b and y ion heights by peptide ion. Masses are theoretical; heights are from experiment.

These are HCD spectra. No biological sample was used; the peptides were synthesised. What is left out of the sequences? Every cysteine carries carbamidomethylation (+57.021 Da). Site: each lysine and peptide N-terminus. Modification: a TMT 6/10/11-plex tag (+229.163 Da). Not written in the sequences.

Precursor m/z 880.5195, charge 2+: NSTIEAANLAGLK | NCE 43
344.213 809 b1
376.276 999 y1
431.245 599 b2
489.360 210 y2
532.293 849 b3
546.381 539 y3
617.418 370 y4
645.377 360 b4
730.502 110 y5
774.419 629 b5
844.545 90 y6
845.457 360 b6
915.582 70 y7
916.494 230 b7
986.620 60 y8
1030.537 290 b8
1115.662 70 y9
1143.621 80 b9
1214.658 40 b10
1228.746 20 y10
1271.679 30 b11

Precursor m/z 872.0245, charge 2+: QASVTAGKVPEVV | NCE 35
118.086 10 y1
358.229 330 b1
429.266 200 b2
443.250 110 y4
516.298 230 b3
542.318 20 y5
601.369 999 b8^2
615.366 190 b4
650.903 879 b9^2
716.414 140 b5
763.951 569 b11^2
787.451 100 b6
813.485 230 b12^2
899.576 30 y6
956.598 80 y7
1027.635 60 y8
1128.683 90 y9
1201.730 90 b8
1227.751 50 y10
1300.799 70 b9
1314.783 40 y11
1385.820 60 y12

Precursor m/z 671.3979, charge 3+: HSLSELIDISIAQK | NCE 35
288.189 40 y3^2
327.692 30 b4^2
367.229 50 b1
376.276 559 y1
392.214 440 b5^2
448.756 769 b6^2
454.261 40 b2
504.334 579 y2
505.298 130 b7^2
562.811 999 b8^2
567.345 100 b3
575.371 909 y3
619.353 40 b9^2
654.377 210 b4
662.869 90 b10^2
688.456 290 y4
775.488 410 y5
783.420 320 b5
888.572 40 y6
896.504 360 b6
1003.599 120 y7
1009.588 100 b7
1124.615 210 b8
1237.699 30 b9

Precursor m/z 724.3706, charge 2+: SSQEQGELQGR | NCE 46
175.119 999 y1
232.140 330 y2
317.202 529 b1
360.199 200 y3
404.234 310 b2
473.283 440 y4
532.293 639 b3
659.347 150 y6
661.335 589 b4
787.406 210 y7
789.394 370 b5
846.415 440 b6
916.448 130 y8
975.458 450 b7
1131.539 120 y10

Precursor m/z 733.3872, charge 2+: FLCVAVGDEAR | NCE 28
175.119 280 y1
246.156 959 y2
375.199 999 y3
377.239 460 b1
490.226 40 y4
490.323 270 b2
547.247 110 y5
646.315 80 y6
650.353 190 b3
717.353 180 y7
749.422 280 b4
816.421 120 y8
820.459 290 b5
919.527 220 b6
976.452 180 y9
1089.536 220 y10
1091.576 400 b8
1220.618 240 b9
1291.655 60 b10